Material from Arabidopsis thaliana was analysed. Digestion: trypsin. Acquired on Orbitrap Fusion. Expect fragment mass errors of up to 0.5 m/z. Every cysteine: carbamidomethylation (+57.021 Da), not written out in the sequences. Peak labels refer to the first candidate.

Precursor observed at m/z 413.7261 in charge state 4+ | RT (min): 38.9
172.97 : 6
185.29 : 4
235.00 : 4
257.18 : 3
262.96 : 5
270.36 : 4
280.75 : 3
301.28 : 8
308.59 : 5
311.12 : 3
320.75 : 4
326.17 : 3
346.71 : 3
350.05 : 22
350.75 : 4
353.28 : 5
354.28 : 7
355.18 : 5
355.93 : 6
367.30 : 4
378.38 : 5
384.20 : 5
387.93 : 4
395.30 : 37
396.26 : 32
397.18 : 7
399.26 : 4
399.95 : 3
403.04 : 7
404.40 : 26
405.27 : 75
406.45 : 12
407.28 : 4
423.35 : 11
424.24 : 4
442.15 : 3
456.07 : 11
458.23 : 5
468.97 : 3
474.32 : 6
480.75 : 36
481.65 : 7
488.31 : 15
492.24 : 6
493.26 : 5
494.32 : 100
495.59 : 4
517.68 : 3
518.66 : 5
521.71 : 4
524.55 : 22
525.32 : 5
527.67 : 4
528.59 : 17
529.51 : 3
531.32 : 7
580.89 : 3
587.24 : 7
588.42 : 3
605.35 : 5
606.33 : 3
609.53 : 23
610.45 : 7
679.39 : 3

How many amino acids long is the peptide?
15 residues.

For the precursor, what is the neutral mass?
1650.875 Da [(m/z − 1.00728) × 4].

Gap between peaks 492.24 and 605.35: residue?
They sit 113.11 apart, and that matches leucine or isoleucine (L/I) (residue mass 113.08).

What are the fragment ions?
ion	m/z
y9^3 or y6^2	350.05
b8-H2O^2	395.30
b8^2	404.40
y7^2	423.35
y8^2	480.75
b5	492.24
y13^3	494.32
y9^2	524.55
b6	605.35
b6 13C	606.33
y11^2	609.53

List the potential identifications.
ATDFGLSDFIKPGKR
P(correct): 99%

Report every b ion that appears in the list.
b5, b6 and b8.

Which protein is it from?
Calcium-dependent protein kinase 28 (CPK28, Q9FKW4), residues 207 to 221; the same sequence is also encoded elsewhere (other genes: 2).

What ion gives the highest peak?
What appears at m/z 494.32 is y13^3, namely the last 13 residues (DFGLSDFIKPGKR), charge 3+.

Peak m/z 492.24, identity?
You are looking at b5 at m/z 492.24, which corresponds to the first 5 residues (ATDFG), charge 1+.